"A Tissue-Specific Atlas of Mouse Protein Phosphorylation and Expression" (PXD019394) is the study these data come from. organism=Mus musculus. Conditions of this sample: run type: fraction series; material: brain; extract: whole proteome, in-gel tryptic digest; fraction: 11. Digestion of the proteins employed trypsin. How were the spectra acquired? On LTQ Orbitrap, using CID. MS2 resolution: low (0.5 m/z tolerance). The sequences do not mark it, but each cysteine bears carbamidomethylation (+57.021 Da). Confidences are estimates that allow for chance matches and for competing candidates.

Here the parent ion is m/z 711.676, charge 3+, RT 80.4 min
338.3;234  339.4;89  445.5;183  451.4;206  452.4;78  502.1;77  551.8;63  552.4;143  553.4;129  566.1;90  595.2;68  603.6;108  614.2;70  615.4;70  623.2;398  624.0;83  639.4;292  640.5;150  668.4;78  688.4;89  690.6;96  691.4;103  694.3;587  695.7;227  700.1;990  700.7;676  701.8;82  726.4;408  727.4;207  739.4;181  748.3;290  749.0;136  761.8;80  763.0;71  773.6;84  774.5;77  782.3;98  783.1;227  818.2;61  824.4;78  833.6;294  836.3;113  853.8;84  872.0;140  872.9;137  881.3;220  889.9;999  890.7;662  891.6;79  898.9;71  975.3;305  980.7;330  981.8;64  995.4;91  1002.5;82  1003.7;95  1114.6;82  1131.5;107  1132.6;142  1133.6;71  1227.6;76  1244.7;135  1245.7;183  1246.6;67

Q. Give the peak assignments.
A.
- y2+ +YR, 338.3
- y3+ +L, 451.4
- y4+ +T, 552.4
- y5+ +S, 639.4
- y6+ +S, 726.4
- y7++ +Y, 445.5
- y8++ +I, 502.1
- y13++, 836.3
- b9+, 1131.5
- b10+ +I, 1244.7
- b10++, 623.2
- b6-H2O+, 688.4
- b9-NH3+, 1114.6
- b10-NH3+, 1227.6
- b15-H2O++, 889.9
- y16++ or y8+, 1002.5
- y3+ isotope, 452.4
- y5+ isotope, 640.5
- y6+ isotope, 727.4

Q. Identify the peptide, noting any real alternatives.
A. ESVFENYYVIYSSTLYR, 99%

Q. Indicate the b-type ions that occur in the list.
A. b9 and b10.

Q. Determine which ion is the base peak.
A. Assignment for m/z 889.9: b15-H2O++, i.e. the first 15 residues (ESVFENYYVIYSSTL), charge 2+ after loss of water.